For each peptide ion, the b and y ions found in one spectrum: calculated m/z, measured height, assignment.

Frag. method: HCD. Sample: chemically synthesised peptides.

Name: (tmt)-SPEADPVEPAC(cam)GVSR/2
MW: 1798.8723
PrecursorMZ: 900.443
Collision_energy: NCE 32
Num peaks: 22
175.119 6 y1
262.151 1 y2
317.202 38 b1
418.241 2 y4
543.298 10 b3
578.271 2 y5
614.335 6 b4
729.362 85 b5
742.346 5 y14++
746.361 33 y7
826.414 1 b6
875.404 5 y8
925.483 5 b7
974.472 1 y9
1054.525 19 b8
1071.525 100 y10
1186.552 4 y11
1222.615 1 b10
1257.589 5 y12
1386.632 1 y13
1483.685 19 y14
1625.768 1 b14

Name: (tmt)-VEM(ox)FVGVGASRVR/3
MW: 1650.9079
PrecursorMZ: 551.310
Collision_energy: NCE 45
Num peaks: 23
175.119 71 y1
215.648 3 y3++
259.164 4 y4++
274.187 15 y2
294.682 4 y5++
323.193 12 y6++
329.239 48 b1
372.727 9 y7++
401.238 16 y8++
430.288 22 y3
450.772 9 y9++
458.281 100 b2
517.320 5 y4
524.307 15 y10++
588.358 7 y5
605.317 45 b3
645.379 49 y6
744.448 13 y7
752.385 18 b4
801.469 32 y8
900.537 8 y9
908.475 5 b6
1047.606 3 y10

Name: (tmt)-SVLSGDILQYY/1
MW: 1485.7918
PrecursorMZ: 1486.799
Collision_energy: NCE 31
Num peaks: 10
317.202 8 b1
416.271 17 b2
529.355 19 b3
616.387 13 b4
673.408 5 b5
788.435 100 b6
901.519 51 b7
1014.603 43 b8
1142.662 42 b9
1305.725 13 b10